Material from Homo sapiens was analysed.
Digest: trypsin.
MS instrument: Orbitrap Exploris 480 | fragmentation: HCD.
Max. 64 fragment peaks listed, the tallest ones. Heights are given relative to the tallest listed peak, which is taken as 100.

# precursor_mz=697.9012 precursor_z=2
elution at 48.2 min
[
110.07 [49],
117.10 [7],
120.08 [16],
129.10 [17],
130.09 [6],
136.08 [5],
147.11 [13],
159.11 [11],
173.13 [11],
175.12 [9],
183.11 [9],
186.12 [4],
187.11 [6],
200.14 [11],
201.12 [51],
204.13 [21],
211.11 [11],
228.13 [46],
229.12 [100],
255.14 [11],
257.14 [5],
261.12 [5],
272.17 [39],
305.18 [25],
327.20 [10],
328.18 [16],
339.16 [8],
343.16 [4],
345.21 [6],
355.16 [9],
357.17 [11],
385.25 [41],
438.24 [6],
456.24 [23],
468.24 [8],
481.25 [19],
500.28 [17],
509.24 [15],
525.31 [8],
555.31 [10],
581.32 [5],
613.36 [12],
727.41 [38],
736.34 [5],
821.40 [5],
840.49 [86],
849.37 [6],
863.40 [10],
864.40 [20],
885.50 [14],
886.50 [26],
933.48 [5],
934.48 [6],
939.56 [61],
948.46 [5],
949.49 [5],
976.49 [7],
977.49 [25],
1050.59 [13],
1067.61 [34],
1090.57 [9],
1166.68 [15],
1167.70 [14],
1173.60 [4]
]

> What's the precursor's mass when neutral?
M = (m/z − 1.00728) × 2 = 1393.788 Da.

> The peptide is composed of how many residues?
The peptide is 12 residues long.

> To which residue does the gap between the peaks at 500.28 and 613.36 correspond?
Between the peaks lies a gap of 113.08, matching leucine or isoleucine (L/I), for which the residue mass is 113.08.

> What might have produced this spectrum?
{"VEVQVLNIDIPR": 0.99}

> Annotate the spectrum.
| m/z | ion |
|---|---|
| 175.12 | y(1) |
| 200.14 | int(VQ-28) |
| 201.12 | a(2) |
| 211.11 | b(2)-18 |
| 228.13 | int(VQ) |
| 229.12 | b(2) |
| 255.14 | y(2)-17 |
| 272.17 | y(2) |
| 327.20 | int(VQV) |
| 328.18 | b(3) |
| 339.16 | int(EVQ-18) |
| 343.16 | int(NID) |
| 357.17 | int(EVQ) |
| 385.25 | y(3) |
| 438.24 | b(4)-18 |
| 456.24 | b(4) |
| 500.28 | y(4) |
| 525.31 | y(9)-18^2+ |
| 555.31 | b(5) |
| 613.36 | y(5) |
| 727.41 | y(6) |
| 840.49 | y(7) |
| 939.56 | y(8) |
| 1050.59 | y(9)-17 |
| 1067.61 | y(9) |
| 1166.68 | y(10) |